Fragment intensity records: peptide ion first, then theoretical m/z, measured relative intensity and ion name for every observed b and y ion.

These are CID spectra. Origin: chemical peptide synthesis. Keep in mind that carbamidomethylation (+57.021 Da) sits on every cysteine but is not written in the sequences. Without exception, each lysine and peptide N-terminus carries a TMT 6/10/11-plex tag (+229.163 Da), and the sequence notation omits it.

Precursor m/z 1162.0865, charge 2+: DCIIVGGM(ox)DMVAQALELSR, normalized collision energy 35
<peaks>
- m=505.228 h=29 (b2)
- m=618.312 h=57 (b3)
- m=731.396 h=100 (b4)
- m=830.464 h=86 (b5)
- m=887.486 h=43 (b6)
- m=989.992 h=43 (y18 2+)
- m=1117.603 h=86 (y10)
- m=1206.570 h=29 (b9)
- m=1436.678 h=14 (b11)
- m=1493.709 h=57 (y14)
- m=1592.777 h=29 (y15)
- m=1706.811 h=14 (b14)
</peaks>

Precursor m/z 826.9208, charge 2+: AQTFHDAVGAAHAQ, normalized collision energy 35
<peaks>
- m=301.207 h=1 (b1)
- m=355.172 h=9 (y3)
- m=426.210 h=5 (y4)
- m=429.266 h=3 (b2)
- m=497.247 h=2 (y5)
- m=500.756 h=10 (b7 2+)
- m=530.314 h=1 (b3)
- m=550.290 h=8 (b8 2+)
- m=554.268 h=13 (y6)
- m=578.801 h=12 (b9 2+)
- m=614.320 h=17 (b10 2+)
- m=649.838 h=47 (b11 2+)
- m=653.337 h=8 (y7)
- m=677.382 h=7 (b4)
- m=718.368 h=82 (b12 2+)
- m=724.374 h=20 (y8)
- m=753.886 h=100 (b13 2+)
- m=814.441 h=8 (b5)
- m=839.401 h=1 (y9)
- m=929.468 h=35 (b6)
- m=976.460 h=4 (y10)
- m=1000.505 h=10 (b7)
- m=1099.573 h=24 (b8)
- m=1123.528 h=1 (y11)
- m=1156.595 h=4 (b9)
- m=1224.576 h=2 (y12)
- m=1227.632 h=13 (b10)
- m=1298.669 h=24 (b11)
</peaks>

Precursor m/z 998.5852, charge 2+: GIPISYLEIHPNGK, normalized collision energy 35
<peaks>
- m=287.192 h=5 (b1)
- m=376.276 h=8 (y1)
- m=400.276 h=25 (b2)
- m=433.297 h=11 (y2)
- m=497.328 h=2 (b3)
- m=547.340 h=11 (y3)
- m=610.413 h=13 (b4)
- m=644.393 h=100 (y4)
- m=676.892 h=8 (b10 2+)
- m=693.883 h=1 (y10 2+)
- m=697.445 h=5 (b5)
- m=781.452 h=34 (y5)
- m=782.440 h=8 (b12 2+)
- m=798.951 h=27 (y12 2+)
- m=810.951 h=4 (b13 2+)
- m=855.493 h=4 (y13 2+)
- m=860.508 h=14 (b6)
- m=894.536 h=24 (y6)
- m=973.592 h=14 (b7)
- m=1023.578 h=8 (y7)
- m=1102.635 h=48 (b8)
- m=1136.662 h=12 (y8)
- m=1215.719 h=42 (b9)
- m=1299.726 h=6 (y9)
- m=1352.778 h=41 (b10)
- m=1386.758 h=9 (y10)
- m=1499.842 h=3 (y11)
- m=1563.873 h=2 (b12)
- m=1596.895 h=39 (y12)
- m=1620.895 h=4 (b13)
</peaks>

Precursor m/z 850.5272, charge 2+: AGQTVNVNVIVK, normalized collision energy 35
<peaks>
- m=301.207 h=15 (b1)
- m=358.229 h=14 (b2)
- m=376.276 h=100 (y1)
- m=475.344 h=65 (y2)
- m=486.287 h=40 (b3)
- m=557.363 h=4 (y8 2+)
- m=587.335 h=56 (b4)
- m=588.428 h=75 (y3)
- m=671.916 h=1 (y10 2+)
- m=686.403 h=50 (b5)
- m=687.497 h=40 (y4)
- m=800.446 h=68 (b6)
- m=801.540 h=82 (y5)
- m=899.515 h=56 (b7)
- m=900.608 h=44 (y6)
- m=1013.558 h=64 (b8)
- m=1014.651 h=98 (y7)
- m=1112.626 h=74 (b9)
- m=1113.719 h=58 (y8)
- m=1214.767 h=26 (y9)
- m=1225.710 h=65 (b10)
- m=1324.779 h=61 (b11)
- m=1342.826 h=11 (y10)
- m=1399.847 h=19 (y11)
</peaks>

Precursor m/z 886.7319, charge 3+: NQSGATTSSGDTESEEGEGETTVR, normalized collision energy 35
<peaks>
- m=274.187 h=7 (y2)
- m=303.166 h=2 (y5 2+)
- m=344.213 h=10 (b1)
- m=375.235 h=20 (y3)
- m=472.272 h=7 (b2)
- m=476.283 h=71 (y4)
- m=489.230 h=5 (y9 2+)
- m=597.268 h=5 (y11 2+)
- m=605.325 h=15 (y5)
- m=616.325 h=18 (b4)
- m=662.347 h=100 (y6)
- m=687.362 h=43 (b5)
- m=712.313 h=10 (y13 2+)
- m=769.826 h=7 (y14 2+)
- m=788.410 h=41 (b6)
- m=791.389 h=15 (y7)
- m=841.853 h=25 (y16 2+)
- m=848.411 h=71 (y8)
- m=889.458 h=11 (b7)
- m=935.893 h=11 (y18 2+)
- m=976.490 h=34 (b8)
- m=977.453 h=54 (y9)
- m=986.417 h=2 (y19 2+)
- m=1063.522 h=26 (b9)
- m=1093.962 h=8 (y22 2+)
- m=1106.496 h=7 (y10)
- m=1157.991 h=10 (y23 2+)
- m=1193.528 h=52 (y11)
- m=1235.570 h=23 (b11)
- m=1336.618 h=5 (b12)
- m=1423.618 h=2 (y13)
- m=1465.660 h=23 (b13)
- m=1552.692 h=5 (b14)
- m=1681.735 h=5 (b15)
- m=1682.699 h=3 (y16)
- m=1810.778 h=5 (b16)
</peaks>

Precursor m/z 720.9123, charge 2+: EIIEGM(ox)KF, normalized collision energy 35
<peaks>
- m=359.213 h=100 (b1)
- m=428.725 h=7 (y5 2+)
- m=472.297 h=58 (b2)
- m=485.267 h=7 (y6 2+)
- m=523.344 h=23 (y2)
- m=541.810 h=2 (y7 2+)
- m=585.381 h=58 (b3)
- m=638.373 h=83 (b7 2+)
- m=670.380 h=7 (y3)
- m=714.424 h=46 (b4)
- m=727.401 h=23 (y4)
- m=771.445 h=11 (b5)
- m=856.444 h=33 (y5)
- m=918.480 h=9 (b6)
- m=969.528 h=34 (y6)
- m=1082.612 h=22 (y7)
</peaks>

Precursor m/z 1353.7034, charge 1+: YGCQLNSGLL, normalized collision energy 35
<peaks>
- m=393.234 h=2 (b1)
- m=450.255 h=2 (b2)
- m=610.286 h=8 (b3)
- m=738.344 h=27 (b4)
- m=851.428 h=29 (b5)
- m=961.477 h=1 (y9)
- m=965.471 h=45 (b6)
- m=1052.503 h=29 (b7)
- m=1109.525 h=43 (b8)
- m=1222.609 h=100 (b9)
</peaks>

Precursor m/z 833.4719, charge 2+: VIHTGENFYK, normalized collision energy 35
<peaks>
- m=329.239 h=47 (b1)
- m=369.229 h=2 (b5 2+)
- m=376.276 h=84 (y1)
- m=433.750 h=2 (b6 2+)
- m=442.323 h=56 (b2)
- m=490.772 h=2 (b7 2+)
- m=493.761 h=3 (y6 2+)
- m=539.339 h=25 (y2)
- m=544.285 h=6 (y7 2+)
- m=564.306 h=5 (b8 2+)
- m=579.382 h=35 (b3)
- m=612.814 h=12 (y8 2+)
- m=645.838 h=9 (b9 2+)
- m=669.356 h=13 (y9 2+)
- m=680.429 h=23 (b4)
- m=686.407 h=15 (y3)
- m=737.451 h=9 (b5)
- m=800.450 h=43 (y4)
- m=866.493 h=25 (b6)
- m=929.493 h=11 (y5)
- m=980.536 h=11 (b7)
- m=986.514 h=100 (y6)
- m=1087.562 h=76 (y7)
- m=1127.605 h=17 (b8)
- m=1224.621 h=86 (y8)
- m=1290.668 h=18 (b9)
- m=1337.705 h=36 (y9)
</peaks>